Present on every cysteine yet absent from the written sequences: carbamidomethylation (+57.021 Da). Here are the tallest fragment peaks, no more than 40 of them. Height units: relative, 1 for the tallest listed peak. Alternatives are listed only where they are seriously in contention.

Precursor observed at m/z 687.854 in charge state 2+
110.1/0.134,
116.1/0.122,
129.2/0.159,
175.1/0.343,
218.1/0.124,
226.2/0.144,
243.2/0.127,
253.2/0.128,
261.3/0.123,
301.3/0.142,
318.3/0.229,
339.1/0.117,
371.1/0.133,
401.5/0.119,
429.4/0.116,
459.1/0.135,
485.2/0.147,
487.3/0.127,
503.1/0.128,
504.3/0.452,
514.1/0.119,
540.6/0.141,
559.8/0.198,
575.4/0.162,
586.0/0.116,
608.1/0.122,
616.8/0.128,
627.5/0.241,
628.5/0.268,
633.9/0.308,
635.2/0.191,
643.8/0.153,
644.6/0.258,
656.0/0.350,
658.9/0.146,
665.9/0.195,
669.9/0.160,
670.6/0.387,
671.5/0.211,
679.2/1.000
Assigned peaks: -
Suggested sequence: none found

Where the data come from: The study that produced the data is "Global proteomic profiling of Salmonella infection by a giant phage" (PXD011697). The sample material stems from Salmonella phage SPN3US. Sample conditions: material: cells; medium: M9CA medium with glucose. The digest was prepared with trypsin. Spectrometer: Orbitrap Fusion Lumos. MS2 resolution: low (0.5 m/z tolerance).